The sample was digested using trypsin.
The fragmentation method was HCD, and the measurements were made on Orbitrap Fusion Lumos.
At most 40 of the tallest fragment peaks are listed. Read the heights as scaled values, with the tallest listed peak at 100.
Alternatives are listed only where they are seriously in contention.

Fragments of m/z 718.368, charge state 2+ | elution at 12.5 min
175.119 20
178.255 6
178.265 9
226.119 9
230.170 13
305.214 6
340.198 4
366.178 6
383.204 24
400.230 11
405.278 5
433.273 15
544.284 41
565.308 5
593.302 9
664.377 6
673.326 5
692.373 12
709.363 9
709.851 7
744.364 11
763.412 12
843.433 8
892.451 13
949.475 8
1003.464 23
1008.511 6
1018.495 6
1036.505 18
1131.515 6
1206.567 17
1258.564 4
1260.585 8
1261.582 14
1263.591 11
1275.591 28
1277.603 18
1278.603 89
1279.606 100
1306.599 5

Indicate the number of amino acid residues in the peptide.
Number of residues: 10.

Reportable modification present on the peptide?
Yes. Modification(s): a TMTpro tag on the N-terminus and carbamidomethylation on C2.

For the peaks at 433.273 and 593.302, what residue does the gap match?
The peaks are 160.029 apart, matching cysteine (C) with carbamidomethylation with residue mass 160.031.

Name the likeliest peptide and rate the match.
[+304.2071]-QC[+57.0215]VAEGSPQR (secure)

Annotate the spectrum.
y1 (175.119), PQ internal (226.119), whole tag (305.214), y3-NH3 (383.204), y3 (400.230), a1 (405.278), b1 (433.273), y5 (544.284), a2 (565.308), b2 (593.302), a3 (664.377), y6 (673.326), b3 (692.373), prec-H2O²⁺ (709.363), prec-NH3²⁺ (709.851), y7 (744.364), b4 (763.412), y8 (843.433), b5 (892.451), b6 (949.475), y9 (1003.464), a7 (1008.511), b7-H2O (1018.495), b7 (1036.505)